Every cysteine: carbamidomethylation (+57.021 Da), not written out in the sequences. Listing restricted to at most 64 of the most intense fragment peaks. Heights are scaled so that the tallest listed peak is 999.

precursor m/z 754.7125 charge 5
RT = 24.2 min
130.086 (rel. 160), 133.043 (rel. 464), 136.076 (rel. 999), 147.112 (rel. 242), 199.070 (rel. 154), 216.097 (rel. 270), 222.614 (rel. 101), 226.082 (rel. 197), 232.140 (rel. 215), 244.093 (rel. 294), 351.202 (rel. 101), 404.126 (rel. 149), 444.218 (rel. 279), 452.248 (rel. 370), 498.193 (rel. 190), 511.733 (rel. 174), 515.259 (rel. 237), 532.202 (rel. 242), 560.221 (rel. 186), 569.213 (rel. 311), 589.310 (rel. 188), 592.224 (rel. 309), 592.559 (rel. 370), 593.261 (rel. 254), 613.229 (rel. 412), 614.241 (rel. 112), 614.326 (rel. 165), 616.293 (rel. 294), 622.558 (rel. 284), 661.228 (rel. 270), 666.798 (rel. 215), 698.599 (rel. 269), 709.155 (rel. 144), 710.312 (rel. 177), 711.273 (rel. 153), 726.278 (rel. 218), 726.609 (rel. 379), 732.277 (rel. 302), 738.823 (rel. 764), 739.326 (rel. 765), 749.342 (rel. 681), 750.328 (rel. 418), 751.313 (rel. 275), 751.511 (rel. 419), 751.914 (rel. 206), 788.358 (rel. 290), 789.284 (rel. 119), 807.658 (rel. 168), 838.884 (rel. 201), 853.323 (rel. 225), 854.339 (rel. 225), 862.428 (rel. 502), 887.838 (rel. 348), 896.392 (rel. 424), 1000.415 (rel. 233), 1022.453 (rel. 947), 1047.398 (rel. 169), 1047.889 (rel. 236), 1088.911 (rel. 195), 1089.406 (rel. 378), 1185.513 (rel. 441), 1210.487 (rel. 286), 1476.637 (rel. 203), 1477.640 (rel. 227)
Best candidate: NECQEIPNICSHGQCIDTVGSFYCLCHTGFK, carrying a potassium ion in place of a proton (+37.956 Da) at an undetermined site
Assignment confidence: 0.90
Protein match: Fibrillin-1 (FBN1, P35555)
Protein positions: 1851-1881
Protein's organism: Homo sapiens
Observed mass: 3768.526 Da
Fragment ions:
| m/z | ion |
|---|---|
| 147.112 | y1 |
| 351.202 | y3 |
| 452.248 | y4 |
| 589.310 | y5 |
| 749.342 | y6 |
| 862.428 | y7 |
| 1022.453 | y8 |
| 511.733 | y8 2+ |
| 1185.513 | y9 |
| 593.261 | y9 2+ |
| 666.798 | y10 2+ |
| 710.312 | y11 2+ |
| 1476.637 | y12 |
| 738.823 | y12 2+ |
| 788.358 | y13 2+ |
| 838.884 | y14 2+ |
| 896.392 | y15 2+ |
| 244.093 | b2 |
| 404.126 | b3 |
| 789.284 | b13 2+ |
| 853.323 | b14 2+ |
| 1047.398 | b17 2+ |
| 130.086 | y1-NH3 |
| 226.082 | b2-H2O |
| 1088.911 | b18-H2O 2+ |
| 1089.406 | b18-NH3 2+ |
| 1210.487 | b21-H2O 2+ |
| 216.097 | a2 |
| 751.313 | prec-NH3 5+ |
| 133.043 | imm C(cam) |
| 136.076 | imm Y |
| 739.326 | y12 2+ 13C |
| 751.511 | prec-NH3 5+ 13C |
| 1477.640 | y12 13C |

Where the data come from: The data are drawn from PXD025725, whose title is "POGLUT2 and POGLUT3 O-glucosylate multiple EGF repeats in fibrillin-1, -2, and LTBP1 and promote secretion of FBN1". The sample derives from Homo sapiens. Conditions of this sample: strain: HEK293T; material: recombinant protein purified from conditioned medium; genotype: POGLUT2 and POGLUT3 double knockout; protein: FBN1 C-terminal fragment. Protease: trypsin. The fragmentation method was HCD, and the measurements were made on Q Exactive.